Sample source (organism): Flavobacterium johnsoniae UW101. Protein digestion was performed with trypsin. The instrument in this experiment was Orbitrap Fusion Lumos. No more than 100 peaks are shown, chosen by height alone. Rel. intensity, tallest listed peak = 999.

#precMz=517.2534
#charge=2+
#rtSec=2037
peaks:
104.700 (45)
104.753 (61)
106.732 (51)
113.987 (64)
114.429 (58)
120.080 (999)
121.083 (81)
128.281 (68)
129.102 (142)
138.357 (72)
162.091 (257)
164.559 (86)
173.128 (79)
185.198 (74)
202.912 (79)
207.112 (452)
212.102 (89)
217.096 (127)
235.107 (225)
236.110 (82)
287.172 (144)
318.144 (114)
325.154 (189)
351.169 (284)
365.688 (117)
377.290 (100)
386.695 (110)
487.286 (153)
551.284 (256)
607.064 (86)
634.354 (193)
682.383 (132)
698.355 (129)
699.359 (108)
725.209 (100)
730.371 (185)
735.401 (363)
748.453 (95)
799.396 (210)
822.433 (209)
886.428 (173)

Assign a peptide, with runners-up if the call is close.
FSTFSLGM(+15.99)K (confidence 0.99)

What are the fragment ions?
Imm-F = 120.080, Imm-F 13C = 121.083, y1-18 = 129.102, a2 = 207.112, b2-18 = 217.096, b2 = 235.107, b2 13C = 236.110, y3-64 = 287.172, b3-18 = 318.144, y3 = 351.169, y5-64 = 487.286, y5 = 551.284, y6-64 = 634.354, y6 = 698.355, y6 13C = 699.359, y7-64 = 735.401, y7 = 799.396, y8-64 = 822.433, y8 = 886.428

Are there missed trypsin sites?
There are none.

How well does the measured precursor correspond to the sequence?
By calculation the m/z is 517.2548, which means an error of -2.7 ppm.

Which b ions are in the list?
b2.